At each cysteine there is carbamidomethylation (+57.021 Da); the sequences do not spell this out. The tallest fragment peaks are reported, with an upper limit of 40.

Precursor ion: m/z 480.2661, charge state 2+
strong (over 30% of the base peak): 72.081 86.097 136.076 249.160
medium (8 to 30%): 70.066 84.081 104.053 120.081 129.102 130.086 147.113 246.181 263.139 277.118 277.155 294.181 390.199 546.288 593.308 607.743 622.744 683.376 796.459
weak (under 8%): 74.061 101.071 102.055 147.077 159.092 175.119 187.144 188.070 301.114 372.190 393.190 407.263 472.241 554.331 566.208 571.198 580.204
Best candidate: YLEFLFK
Posterior probability: 0.99
Could also be: nothing close
Mods: none
Molecular formula: C50H70N8O11
Theoretical neutral mass: 958.5164 Da
Precursor mass error: +1.3 ppm
Bonds covered: 6 of 6
From protein: Uncharacterized protein (PSYICH_LOCUS11565, A0A9P0CYJ9)
Location: 482-488
Fragment annotation:
imm(K-NH3): 84.081
imm(L/I): 86.097
imm(E): 102.055
imm(F): 120.081
y1-H2O: 129.102
y1-NH3: 130.086
imm(Y): 136.076
y1: 147.113
a2: 249.160
int EF: 277.118
b2: 277.155
y2: 294.181
y3: 407.263
y4: 554.331
y5: 683.376
y6: 796.459

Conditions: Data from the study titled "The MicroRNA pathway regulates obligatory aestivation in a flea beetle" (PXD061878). Organism: Psylliodes chrysocephalus. Conditions of this sample: material: whole body, adult females (pool of 4). Digestion enzyme: trypsin. Spectra were acquired by HCD fragmentation; the instrument was Q Exactive.